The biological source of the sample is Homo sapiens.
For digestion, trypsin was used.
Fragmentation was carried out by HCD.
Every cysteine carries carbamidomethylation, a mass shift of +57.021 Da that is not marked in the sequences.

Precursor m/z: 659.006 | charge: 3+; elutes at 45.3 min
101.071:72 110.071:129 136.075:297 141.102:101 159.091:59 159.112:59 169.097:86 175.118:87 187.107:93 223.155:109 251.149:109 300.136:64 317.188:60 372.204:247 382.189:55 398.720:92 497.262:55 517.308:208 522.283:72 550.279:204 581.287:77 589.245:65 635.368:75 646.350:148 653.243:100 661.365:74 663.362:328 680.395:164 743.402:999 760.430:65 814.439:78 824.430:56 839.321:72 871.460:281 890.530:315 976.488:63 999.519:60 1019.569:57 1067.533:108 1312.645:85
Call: PAMLHLPSEQGAPETLQR, 0.99
Elemental formula: C85H139N25O27S
Matched intensity: 69%
Bond coverage: 11 of 17
Protein match: NF-kappa-B essential modulator (IKBKG, Q9Y6K9)
Taxon: Homo sapiens
Neutral mass: 1973.996 Da
Order not shown by the fragments: P1-A2, L4-H5, P7-E9, T15-Q17
Peak identities:
101.071 72 Q immonium
110.071 129 H immonium
136.075 297 unknown
141.102 101 a2
159.091 59 unknown
159.112 59 unknown
169.097 86 b2
175.118 87 y1
187.107 93 unknown
223.155 109 int. LH-CO
251.149 109 int. LH
300.136 64 b3
317.188 60 unknown
372.204 247 y6 2+
382.189 55 int. MLH
398.720 92 y7-H2O 2+
497.262 55 unknown
517.308 208 y4
522.283 72 a5
550.279 204 b5
581.287 77 b11 2+
589.245 65 unknown
635.368 75 a6
646.350 148 y5
653.243 100 unknown
661.365 74 unknown
663.362 328 b6
680.395 164 unknown
743.402 999 y6
760.430 65 unknown
814.439 78 y7
824.430 56 unknown
839.321 72 unknown
871.460 281 y8
890.530 315 unknown
976.488 63 b9
999.519 60 y9
1019.569 57 unknown
1067.533 108 unknown
1312.645 85 y12